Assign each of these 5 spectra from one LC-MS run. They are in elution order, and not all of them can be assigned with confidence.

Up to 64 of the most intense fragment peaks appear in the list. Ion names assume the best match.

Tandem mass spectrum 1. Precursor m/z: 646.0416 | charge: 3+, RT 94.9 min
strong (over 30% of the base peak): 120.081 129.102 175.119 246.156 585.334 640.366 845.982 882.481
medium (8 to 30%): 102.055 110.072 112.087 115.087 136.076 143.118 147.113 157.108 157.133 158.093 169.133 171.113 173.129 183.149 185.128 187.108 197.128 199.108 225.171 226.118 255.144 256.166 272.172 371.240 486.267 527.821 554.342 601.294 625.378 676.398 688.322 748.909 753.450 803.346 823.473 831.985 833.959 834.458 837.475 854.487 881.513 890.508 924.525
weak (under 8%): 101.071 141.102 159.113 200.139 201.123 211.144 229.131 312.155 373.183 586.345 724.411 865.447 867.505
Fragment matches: 101.071 is imm. Q, 102.055 is imm. E, 112.087 is imm. R-NH3, 143.118 is int(LG-CO), 157.108 is y1-H2O, 158.093 is y1-NH3, 171.113 is int(LG), 173.129 is int(LS-CO), 175.119 is y1, 183.149 is int(PL-CO), 201.123 is int(LS), 211.144 is int(PL), 229.131 is y2-NH3, 246.156 is y2, 527.821 is y9(2+), 554.342 is b6, 585.334 is y5, 625.378 is b7, 640.366 is parent-NH3(3+), 676.398 is b13(2+), 724.411 is y6-NH3, 748.909 is y14(2+), 833.959 is y16(2+), 834.458 is y16(2+)+i, 837.475 is b16-NH3(2+), 845.982 is b16(2+), 854.487 is a9, 865.447 is b9-NH3, 881.513 is b17(2+), 882.481 is b9, 890.508 is y17(2+), 924.525 is y8-NH3
Putative peptide: RLGIGGAQELSLRPLEAR (confident, 99%)
Modifications: none; Bond coverage: 9 of 17; From protein: Phostensin (PPP1R18, Q6NYC8); Species: Homo sapiens; Neutral mass: 1935.103 Da; Order not shown by the fragments: G3-I4, Q8-E9, L10-R13, P14-E16

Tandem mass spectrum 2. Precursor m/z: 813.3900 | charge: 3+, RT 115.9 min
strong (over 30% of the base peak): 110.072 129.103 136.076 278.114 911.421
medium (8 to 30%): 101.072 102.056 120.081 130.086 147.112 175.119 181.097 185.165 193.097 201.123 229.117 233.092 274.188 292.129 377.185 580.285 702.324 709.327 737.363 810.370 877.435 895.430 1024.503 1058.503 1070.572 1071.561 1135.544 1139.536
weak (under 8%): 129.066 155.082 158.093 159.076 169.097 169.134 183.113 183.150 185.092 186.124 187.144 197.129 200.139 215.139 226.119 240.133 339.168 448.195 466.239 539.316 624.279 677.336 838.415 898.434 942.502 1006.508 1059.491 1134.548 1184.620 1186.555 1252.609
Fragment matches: 101.072 is imm. Q, 102.056 is imm. E, 136.076 is imm. Y, 158.093 is y1-NH3, 159.076 is int(TG), 175.119 is y1, 183.113 is b2-NH3, 187.144 is int(TL-CO), 197.129 is int(TL-H2O), 200.139 is b2, 201.123 is int(ID-CO), 215.139 is int(TL), 229.117 is int(ID), 292.129 is int(YQ), 466.239 is y3, 580.285 is y4, 624.279 is b5, 709.327 is y5, 737.363 is b6, 810.370 is y6, 838.415 is b7, 877.435 is b8-H2O, 895.430 is b8, 911.421 is y7, 1006.508 is y8-H2O, 1024.503 is y8, 1058.503 is b9, 1139.536 is y9, 1186.555 is b10, 1252.609 is y10
Putative peptide: KAC[Carbamidomethyl]YTLTGYQIDITTENQYR (confident, 99%)
Modifications: carbamidomethylation on C3; Bond coverage: 15 of 19; From protein: Mitotic spindle assembly checkpoint protein MAD1 (MAD1L1, Q9Y6D9); Species: Homo sapiens; Neutral mass: 2437.148 Da; Order not shown by the fragments: K1-A2, C3-T5, Q18-Y19

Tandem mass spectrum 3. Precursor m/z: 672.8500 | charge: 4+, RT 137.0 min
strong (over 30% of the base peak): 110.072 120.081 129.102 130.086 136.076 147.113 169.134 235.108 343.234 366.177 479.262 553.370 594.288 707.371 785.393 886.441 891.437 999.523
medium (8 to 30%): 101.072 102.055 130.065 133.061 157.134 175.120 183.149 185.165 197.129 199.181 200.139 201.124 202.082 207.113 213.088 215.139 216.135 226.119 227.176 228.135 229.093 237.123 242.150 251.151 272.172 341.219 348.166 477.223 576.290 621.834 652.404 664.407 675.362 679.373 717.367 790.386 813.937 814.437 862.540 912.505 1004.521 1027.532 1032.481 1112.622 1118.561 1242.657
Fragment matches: 102.055 is imm. E, 110.072 is imm. H, 129.102 is y1-H2O, 130.086 is y1-NH3, 147.113 is y1, 201.124 is a2, 343.234 is y3, 348.166 is b3-H2O, 366.177 is b3, 479.262 is b4, 553.370 is y5, 594.288 is b5, 621.834 is y11(2+), 664.407 is y6-H2O, 679.373 is a6, 707.371 is b6, 912.505 is y8, 1027.532 is y9, 1242.657 is y11
Putative peptide: DIHLDLPSNNN[Deamidated]LVSKDTEEPLPVK (unlikely, 30%); alternatively DIHLDLPSNN[Deamidated]NLVSKDTEEPLPVK (unlikely, 30%); alternatively DIHLDLPSN[Deamidated]NNLVSKDTEEPLPVK (unlikely, 25%)
The doubt is over which residue is modified.
From protein: Protein SON (SON, P18583); Species: Homo sapiens; Neutral mass: 2687.371 Da
Likely also present: ILNITDVVAAC[Carbamidomethyl]R (2+), giving 175.120 is y1, 227.176 is b2, 341.219 is b3, 477.223 is y4, 576.290 is y5, 675.362 is y6, 790.386 is y7, 891.437 is y8, 1004.521 is y9, 1118.561 is y10

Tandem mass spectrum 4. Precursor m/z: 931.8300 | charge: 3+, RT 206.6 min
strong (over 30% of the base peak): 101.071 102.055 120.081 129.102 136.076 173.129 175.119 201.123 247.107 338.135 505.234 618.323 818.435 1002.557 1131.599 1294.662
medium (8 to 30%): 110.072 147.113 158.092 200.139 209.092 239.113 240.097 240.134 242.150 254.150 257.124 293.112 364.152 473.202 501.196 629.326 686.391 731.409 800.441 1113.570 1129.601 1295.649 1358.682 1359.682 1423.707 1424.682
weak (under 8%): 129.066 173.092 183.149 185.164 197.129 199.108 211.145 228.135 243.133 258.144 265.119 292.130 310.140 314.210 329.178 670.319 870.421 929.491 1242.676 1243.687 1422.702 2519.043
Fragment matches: 101.071 is imm. Q, 102.055 is imm. E, 136.076 is imm. Y, 158.092 is y1-NH3, 173.129 is a2, 175.119 is y1, 200.139 is int(LN-CO), 201.123 is b2, 228.135 is int(LN), 240.134 is int(EK-H2O), 242.150 is int(LQ), 257.124 is int(QQ), 258.144 is int(EK), 265.119 is int(YE-CO), 292.130 is int(QY), 293.112 is int(YE), 314.210 is b3, 364.152 is int(YEA), 505.234 is y4, 618.323 is y5, 731.409 is y6, 800.441 is b7, 818.435 is y7, 929.491 is b8, 1002.557 is y9, 1113.570 is y10-H2O, 1129.601 is b10, 1131.599 is y10, 1242.676 is b11, 1243.687 is b11+i, 1294.662 is y11, 1422.702 is y12, 1423.707 is y12+i
Putative peptide: TVLQEKTESLIQQYEAISLLNSER as its M+1 isotope (probable, 90%)
Modifications: none; Bond coverage: 15 of 23; From protein: Microtubule-actin cross-linking factor 1, isoforms 6/7 (MACF1, O94854); Species: Homo sapiens; Neutral mass: 2792.468 Da (M+1 peak); Order not shown by the fragments: T1-V2, Q4-T7, S9-L10, A16-I17, N21-E23

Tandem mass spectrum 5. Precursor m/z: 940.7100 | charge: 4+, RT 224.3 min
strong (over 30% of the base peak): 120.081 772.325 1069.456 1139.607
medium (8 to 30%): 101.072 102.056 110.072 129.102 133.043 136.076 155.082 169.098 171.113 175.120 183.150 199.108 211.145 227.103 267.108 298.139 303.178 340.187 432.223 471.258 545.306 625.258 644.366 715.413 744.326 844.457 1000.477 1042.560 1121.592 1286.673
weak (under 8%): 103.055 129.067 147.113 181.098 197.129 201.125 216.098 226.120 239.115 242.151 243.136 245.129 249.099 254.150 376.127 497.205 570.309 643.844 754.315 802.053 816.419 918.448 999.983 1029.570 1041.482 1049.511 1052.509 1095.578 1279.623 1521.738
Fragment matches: 101.072 is imm. Q, 102.056 is imm. E, 110.072 is imm. H, 120.081 is imm. F, 129.067 is int(GA), 133.043 is imm. C(cam), 136.076 is imm. Y, 169.098 is int(PA), 171.113 is int(AV), 175.120 is y1, 181.098 is int(PT-H2O), 183.150 is int(PL-CO), 199.108 is int(PT), 211.145 is int(PL), 216.098 is int(SQ), 227.103 is int(EP), 239.115 is a2, 243.136 is int(LE), 245.129 is int(FP), 249.099 is b4(2+), 267.108 is b2, 298.139 is int(PAE), 303.178 is y3, 340.187 is int(EPL), 376.127 is int(C[Carbamidomethyl]SQ), 432.223 is y4, 471.258 is y9(2+), 497.205 is b4, 545.306 is y5, 570.309 is y11(2+), 625.258 is b5, 643.844 is y12(2+), 644.366 is y6, 715.413 is y7, 754.315 is b6-H2O, 772.325 is b6, 844.457 is y8, 918.448 is b16(2+), 999.983 is b17(2+), 1000.477 is b17(2+)+i, 1042.560 is y10, 1049.511 is b18(2+), 1069.456 is b9, 1121.592 is y11-H2O, 1139.607 is y11, 1286.673 is y12, 1521.738 is b13
Putative peptide: HETEQFPAEPLELAKDYVC[Carbamidomethyl]SQFPTPEAVLEGAR as its M+1 isotope (probable, 90%)
Modifications: carbamidomethylation on C19; Bond coverage: 20 of 32; From protein: Transcription elongation factor SPT6 (SUPT6H, Q7KZ85); Species: Homo sapiens; Neutral mass: 3758.811 Da (M+1 peak); Order not shown by the fragments: H1-E2, T3-E4, P7-E9, P10-L13, A14-D16, C19-Q21, G31-A32

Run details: Sample species: Homo sapiens. The sample: material: peripheral blood mononuclear cells; treatment: inflammatory stimulation; extract: nuclear proteins; method: Q Exactive LC-MS/MS. The digestion used trypsin. Precursor fragmentation: HCD.